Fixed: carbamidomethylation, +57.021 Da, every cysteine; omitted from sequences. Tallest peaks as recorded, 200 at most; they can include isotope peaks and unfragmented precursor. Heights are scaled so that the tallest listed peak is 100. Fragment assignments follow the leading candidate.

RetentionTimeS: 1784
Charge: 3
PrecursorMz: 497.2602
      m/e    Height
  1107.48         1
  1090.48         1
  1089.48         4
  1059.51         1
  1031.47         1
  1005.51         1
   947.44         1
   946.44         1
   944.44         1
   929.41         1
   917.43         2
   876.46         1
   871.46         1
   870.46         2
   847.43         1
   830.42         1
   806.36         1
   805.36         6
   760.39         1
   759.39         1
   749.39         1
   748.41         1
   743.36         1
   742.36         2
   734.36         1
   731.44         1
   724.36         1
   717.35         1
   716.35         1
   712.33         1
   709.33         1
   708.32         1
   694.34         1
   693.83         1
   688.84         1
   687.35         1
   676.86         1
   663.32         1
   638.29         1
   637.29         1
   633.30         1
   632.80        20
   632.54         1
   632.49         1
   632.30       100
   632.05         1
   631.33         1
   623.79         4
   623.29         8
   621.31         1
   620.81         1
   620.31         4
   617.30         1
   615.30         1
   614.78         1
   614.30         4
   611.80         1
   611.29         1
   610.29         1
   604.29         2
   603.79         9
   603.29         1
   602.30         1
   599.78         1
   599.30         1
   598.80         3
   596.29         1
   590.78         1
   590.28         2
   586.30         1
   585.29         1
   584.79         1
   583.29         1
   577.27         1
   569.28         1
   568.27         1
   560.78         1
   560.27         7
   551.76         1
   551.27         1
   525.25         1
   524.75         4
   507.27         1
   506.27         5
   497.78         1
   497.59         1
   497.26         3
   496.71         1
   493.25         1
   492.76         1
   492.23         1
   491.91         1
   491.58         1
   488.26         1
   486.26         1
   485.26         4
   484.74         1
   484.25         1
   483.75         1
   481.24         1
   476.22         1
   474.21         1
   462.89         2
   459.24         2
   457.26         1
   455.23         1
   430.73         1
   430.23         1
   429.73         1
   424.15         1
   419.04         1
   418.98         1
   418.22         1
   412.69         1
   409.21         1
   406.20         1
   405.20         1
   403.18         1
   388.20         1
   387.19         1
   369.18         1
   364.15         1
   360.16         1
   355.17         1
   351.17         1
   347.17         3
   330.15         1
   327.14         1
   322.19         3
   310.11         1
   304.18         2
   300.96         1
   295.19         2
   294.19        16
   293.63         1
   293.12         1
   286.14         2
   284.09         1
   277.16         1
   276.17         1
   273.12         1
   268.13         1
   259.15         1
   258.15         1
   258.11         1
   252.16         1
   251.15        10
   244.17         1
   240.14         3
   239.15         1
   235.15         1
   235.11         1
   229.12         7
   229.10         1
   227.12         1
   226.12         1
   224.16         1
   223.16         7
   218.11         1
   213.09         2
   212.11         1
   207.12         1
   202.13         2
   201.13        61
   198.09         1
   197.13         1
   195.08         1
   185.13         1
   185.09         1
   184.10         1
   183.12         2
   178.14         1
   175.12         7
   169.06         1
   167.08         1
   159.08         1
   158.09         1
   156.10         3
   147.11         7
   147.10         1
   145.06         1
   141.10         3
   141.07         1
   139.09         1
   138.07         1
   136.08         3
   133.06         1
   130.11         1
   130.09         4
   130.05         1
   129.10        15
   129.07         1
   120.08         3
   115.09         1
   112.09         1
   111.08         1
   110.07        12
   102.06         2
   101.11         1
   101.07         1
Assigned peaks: 101.07: Imm-Q; 101.11: Imm-K; 102.06: Imm-E; 110.07: Imm-H; 111.08: Imm-H isotope; 120.08: Imm-F; 129.10: y1-H2O; 130.09: y1-NH3; 130.11: y1-H2O isotope; 136.08: Imm-Y; 147.11: y1; 223.16: a2; 224.16: a2 isotope; 251.15: b2; 252.16: b2 isotope; 276.17: y2-H2O; 277.16: y2-NH3; 294.19: y2; 295.19: y2 isotope; 304.18: b3-H2O; 322.19: b3; 327.14: int(NPD); 360.16: int(PDF); 364.15: int(AYE); 409.21: y3; 429.73: y7-H2O 2+; 430.23: y7-NH3 2+; 430.73: y7-NH3 2+ isotope; 455.23: int(KNPD); 457.26: a4; 474.21: int(NPDF); 483.75: b8-H2O 2+; 484.25: b8-NH3 2+; 484.74: b8-NH3 2+ isotope; 485.26: b4; 488.26: y4-H2O; 491.58: prec-NH3 3+; 492.76: b8 2+; 497.26: prec 3+; 497.59: prec 3+ isotope; 506.27: y4; 507.27: y4 isotope; 584.79: y9 2+; 590.28: b10-NH3 2+; 590.78: b10-NH3 2+ isotope; 596.29: b5-H2O; 598.80: b10 2+; 599.30: b10 2+ isotope; 602.30: y5-H2O; 603.29: y5-NH3; 611.80: y10-NH3 2+; 614.30: b5; 615.30: b5 isotope; 620.31: y5; 621.31: y5 isotope; 663.32: b11-H2O 2+; 676.86: y11 2+; 724.36: b6-H2O; 742.36: b6; 743.36: b6 isotope; 748.41: y6; 870.46: b7; 871.46: b7 isotope; 1005.51: y8
Best candidate: HLAYEQKNPDFK - confident
Matched intensity: 31%
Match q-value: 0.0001
Source protein: DNA-directed RNA polymerase subunit epsilon (rpoY, A0AAW8RDJ8)
Location: 55-66
Species: Carnobacterium divergens

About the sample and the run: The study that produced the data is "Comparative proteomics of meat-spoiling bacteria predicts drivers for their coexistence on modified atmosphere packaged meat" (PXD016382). Sample details: material: bacterial cells; medium: meat simulation medium; time: exponential growth phase. The proteins underwent trypsin digestion. The spectra come from Q Exactive HF-X, and fragmentation was by HCD.